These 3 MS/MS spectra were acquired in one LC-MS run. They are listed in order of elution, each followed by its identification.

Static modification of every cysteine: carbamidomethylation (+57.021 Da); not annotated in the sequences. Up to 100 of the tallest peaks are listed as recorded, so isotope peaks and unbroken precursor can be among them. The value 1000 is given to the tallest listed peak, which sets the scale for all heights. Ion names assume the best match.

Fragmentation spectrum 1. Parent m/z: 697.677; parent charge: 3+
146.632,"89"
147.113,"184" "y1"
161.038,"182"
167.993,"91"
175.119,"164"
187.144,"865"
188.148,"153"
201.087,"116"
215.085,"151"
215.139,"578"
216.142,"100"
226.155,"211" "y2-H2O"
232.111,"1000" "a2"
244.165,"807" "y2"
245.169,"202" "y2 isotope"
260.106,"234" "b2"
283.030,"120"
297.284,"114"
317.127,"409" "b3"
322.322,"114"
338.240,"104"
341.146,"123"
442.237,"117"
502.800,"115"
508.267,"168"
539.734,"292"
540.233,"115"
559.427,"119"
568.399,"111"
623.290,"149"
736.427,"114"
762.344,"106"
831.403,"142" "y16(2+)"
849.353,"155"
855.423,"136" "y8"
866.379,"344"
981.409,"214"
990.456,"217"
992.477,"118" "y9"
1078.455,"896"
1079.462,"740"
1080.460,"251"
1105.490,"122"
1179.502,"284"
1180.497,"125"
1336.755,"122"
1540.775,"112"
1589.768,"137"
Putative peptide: CVGIAEIDGAIHNPDGIDPK [90%]

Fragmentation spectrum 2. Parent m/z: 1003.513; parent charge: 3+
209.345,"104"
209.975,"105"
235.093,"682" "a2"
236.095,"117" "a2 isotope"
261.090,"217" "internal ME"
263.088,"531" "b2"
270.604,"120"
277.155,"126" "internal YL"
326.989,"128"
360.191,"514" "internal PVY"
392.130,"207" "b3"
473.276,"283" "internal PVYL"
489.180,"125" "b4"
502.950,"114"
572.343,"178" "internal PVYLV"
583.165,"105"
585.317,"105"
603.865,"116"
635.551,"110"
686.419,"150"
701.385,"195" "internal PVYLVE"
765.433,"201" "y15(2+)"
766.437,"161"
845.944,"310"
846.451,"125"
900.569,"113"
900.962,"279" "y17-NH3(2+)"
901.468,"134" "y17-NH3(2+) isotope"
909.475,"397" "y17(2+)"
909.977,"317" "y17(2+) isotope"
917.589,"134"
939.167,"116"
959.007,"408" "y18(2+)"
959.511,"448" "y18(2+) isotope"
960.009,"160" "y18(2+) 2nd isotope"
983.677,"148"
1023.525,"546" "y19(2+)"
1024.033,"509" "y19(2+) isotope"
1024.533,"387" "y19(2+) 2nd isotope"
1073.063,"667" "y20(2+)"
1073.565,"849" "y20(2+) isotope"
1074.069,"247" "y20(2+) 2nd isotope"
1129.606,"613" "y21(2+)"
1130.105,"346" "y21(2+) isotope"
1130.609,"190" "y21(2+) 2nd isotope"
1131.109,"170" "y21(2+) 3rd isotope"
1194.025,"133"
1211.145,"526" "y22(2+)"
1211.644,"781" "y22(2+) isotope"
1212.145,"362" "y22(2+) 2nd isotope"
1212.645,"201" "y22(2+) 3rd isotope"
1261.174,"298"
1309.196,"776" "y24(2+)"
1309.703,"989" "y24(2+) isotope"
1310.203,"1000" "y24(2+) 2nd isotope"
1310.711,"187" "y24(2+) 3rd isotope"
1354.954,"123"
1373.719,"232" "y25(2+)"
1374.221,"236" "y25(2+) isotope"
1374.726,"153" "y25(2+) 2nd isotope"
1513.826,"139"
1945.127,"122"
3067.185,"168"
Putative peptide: MMEPVYLVEVQCPASAVGGIYGVLNRR [90%]

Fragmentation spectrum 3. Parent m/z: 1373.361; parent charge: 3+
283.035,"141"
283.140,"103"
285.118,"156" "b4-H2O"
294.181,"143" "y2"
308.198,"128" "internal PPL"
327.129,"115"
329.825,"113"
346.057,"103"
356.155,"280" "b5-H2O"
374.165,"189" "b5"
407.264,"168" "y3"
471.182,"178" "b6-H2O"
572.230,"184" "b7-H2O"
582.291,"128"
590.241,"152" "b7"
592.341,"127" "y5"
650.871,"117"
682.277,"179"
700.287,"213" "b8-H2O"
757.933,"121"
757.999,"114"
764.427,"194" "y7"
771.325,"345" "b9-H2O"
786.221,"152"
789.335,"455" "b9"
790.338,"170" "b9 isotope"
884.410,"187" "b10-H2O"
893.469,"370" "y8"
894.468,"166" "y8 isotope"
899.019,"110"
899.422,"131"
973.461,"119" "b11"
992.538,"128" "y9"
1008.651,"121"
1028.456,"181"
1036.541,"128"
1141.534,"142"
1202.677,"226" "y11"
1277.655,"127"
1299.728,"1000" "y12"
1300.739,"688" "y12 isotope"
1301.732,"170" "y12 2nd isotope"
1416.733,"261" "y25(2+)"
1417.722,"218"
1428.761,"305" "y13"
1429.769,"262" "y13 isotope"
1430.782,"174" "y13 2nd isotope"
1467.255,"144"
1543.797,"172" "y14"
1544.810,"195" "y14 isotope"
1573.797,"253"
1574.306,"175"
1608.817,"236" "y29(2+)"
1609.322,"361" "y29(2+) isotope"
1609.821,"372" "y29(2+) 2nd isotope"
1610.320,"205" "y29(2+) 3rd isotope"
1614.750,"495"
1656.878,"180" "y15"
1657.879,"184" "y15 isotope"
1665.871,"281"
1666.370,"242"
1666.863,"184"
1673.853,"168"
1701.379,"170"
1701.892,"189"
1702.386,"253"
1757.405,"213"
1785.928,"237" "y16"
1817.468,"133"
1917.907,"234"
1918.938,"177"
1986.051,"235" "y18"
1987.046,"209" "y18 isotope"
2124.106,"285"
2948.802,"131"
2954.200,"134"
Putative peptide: SGSAADTQAIADVVTYQLGFHSIELDEPPLVETAANLFK [99%]

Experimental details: Sampled organism(s): Sparus aurata. Label-free shotgun proteomics of gilthead seabream liver to characterise the hepatic stress response. Three separate trials (overcrowding, repeated net handling with air exposure, and hypoxia) each compared a control group with a challenged group in triplicate tanks, with two fish sampled per tank. The sample: material: liver; trial: net handling; time: 45 days. The protein sample was treated with trypsin for digestion. Data were collected on Q Exactive.